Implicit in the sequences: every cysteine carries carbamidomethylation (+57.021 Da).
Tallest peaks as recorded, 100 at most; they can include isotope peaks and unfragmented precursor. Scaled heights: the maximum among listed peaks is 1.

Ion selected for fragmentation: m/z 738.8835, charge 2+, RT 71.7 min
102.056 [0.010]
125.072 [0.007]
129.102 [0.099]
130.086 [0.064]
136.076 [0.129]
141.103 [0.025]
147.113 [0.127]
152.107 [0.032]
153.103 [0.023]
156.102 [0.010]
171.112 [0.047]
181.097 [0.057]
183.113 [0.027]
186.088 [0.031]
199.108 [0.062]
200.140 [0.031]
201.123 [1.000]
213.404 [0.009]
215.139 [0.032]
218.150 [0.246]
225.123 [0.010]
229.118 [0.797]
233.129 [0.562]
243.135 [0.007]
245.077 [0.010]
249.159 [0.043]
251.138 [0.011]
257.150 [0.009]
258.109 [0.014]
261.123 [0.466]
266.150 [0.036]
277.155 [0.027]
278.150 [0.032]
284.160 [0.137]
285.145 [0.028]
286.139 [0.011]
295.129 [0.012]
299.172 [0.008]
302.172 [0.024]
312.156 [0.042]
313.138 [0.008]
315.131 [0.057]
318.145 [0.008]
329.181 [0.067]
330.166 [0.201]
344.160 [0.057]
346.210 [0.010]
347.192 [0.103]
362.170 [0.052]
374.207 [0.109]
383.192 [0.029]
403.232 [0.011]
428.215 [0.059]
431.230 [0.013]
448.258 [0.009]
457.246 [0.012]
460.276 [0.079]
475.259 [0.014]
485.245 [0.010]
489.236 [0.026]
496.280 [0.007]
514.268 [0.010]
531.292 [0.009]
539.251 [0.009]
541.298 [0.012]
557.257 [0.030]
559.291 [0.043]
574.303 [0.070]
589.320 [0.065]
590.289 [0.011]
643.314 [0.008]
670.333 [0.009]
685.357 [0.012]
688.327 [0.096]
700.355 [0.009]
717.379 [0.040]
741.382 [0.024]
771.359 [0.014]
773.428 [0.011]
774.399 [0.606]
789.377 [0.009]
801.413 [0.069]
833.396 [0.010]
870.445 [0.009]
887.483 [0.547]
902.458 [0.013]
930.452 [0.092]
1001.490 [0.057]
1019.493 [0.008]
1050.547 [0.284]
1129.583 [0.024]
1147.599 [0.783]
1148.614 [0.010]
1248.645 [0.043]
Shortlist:
#1 DLTPYLGQEIEAK: 99%
Calculated monoisotopic mass: 1475.7508 Da
Mass error: +1.1 ppm
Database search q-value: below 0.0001
Measured neutral mass: 1475.752 Da
Residues the ladder does not order: D1-L2
Fragment assignments: 102.056: imm E, 129.102: y1-H2O+, 130.086: y1-NH3+, 136.076: imm Y, 147.113: y1+, 171.112: int(LG), 181.097: int(TP-H2O), 186.088: int(GQ), 199.108: int(TP), 200.140: y2-H2O+, 201.123: a2+, 215.139: int(LT), 218.150: y2+, 225.123: int(EI-H2O), 229.118: b2+, 233.129: int(PY-CO), 243.135: int(EI), 249.159: int(YL-CO), 258.109: int(QE), 261.123: int(PY), 277.155: int(YL), 299.172: int(LGQ), 302.172: a3+, 312.156: b3-H2O+, 315.131: int(GQE), 329.181: y3-H2O+, 330.166: b3+, 344.160: int(TPY-H2O), 347.192: y3+, 362.170: int(TPY), 374.207: int(PYL), 428.215: int(LGQE), 431.230: int(PYLG), 460.276: y4+, 475.259: int(LTPY), 559.291: int(PYLGQ), 574.303: y10++, 589.320: y5+, 685.357: b6-H2O+, 688.327: int(PYLGQE), 700.355: y6-NH3+, 717.379: y6+, 774.399: y7+, 887.483: y8+, 1050.547: y9+, 1129.583: y10-H2O+, 1147.599: y10+, 1248.645: y11+

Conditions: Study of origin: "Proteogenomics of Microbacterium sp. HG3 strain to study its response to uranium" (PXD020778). The origin of the sample is Microbacterium sp. Experimental condition: strain: HG3. Digestion enzyme: trypsin. Instrument | Q Exactive HF.